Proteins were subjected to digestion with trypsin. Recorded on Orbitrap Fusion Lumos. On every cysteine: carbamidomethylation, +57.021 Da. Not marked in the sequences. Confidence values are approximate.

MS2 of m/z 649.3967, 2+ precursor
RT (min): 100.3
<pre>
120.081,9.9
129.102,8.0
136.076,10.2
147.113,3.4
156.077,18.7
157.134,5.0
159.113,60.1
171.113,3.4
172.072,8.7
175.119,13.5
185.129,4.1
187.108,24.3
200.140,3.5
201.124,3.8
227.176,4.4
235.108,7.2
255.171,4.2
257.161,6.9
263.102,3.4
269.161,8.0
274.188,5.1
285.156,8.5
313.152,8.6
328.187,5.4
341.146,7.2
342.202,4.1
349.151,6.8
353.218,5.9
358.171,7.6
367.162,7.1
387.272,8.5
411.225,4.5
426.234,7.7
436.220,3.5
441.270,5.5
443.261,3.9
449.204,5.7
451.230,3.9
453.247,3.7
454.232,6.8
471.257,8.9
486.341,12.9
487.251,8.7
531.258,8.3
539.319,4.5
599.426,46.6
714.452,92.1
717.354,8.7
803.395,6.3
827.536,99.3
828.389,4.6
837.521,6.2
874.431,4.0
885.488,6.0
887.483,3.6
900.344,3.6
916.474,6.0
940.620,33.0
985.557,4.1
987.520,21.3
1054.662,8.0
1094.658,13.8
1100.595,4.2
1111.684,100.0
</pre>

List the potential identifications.
SVGNLIDIVIVR (confidence 99%)

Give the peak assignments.
159.113: a2
172.072: GN internal
175.119: y1
187.108: b2
227.176: LI internal
257.161: y2-NH3
274.188: y2
285.156: GNL internal
328.187: DIV internal
341.146: b4-NH3
342.202: LID internal
358.171: b4
387.272: y3
441.270: IDIV internal
443.261: a5
453.247: b5-H2O
454.232: b5-NH3
471.257: b5
486.341: y4
599.426: y5
714.452: y6
827.536: y7
940.620: y8
1054.662: y9
1094.658: y10-NH3
1111.684: y10
Looks chimeric with: LGYDKPELALQSVFDIH/3 at m/z 649.01, with y1 156.077, b2 171.113, y2 269.161, b4 449.204, y4 531.258, y6 717.354, b7 803.395, b8 916.474, b9 987.520, b10 1100.595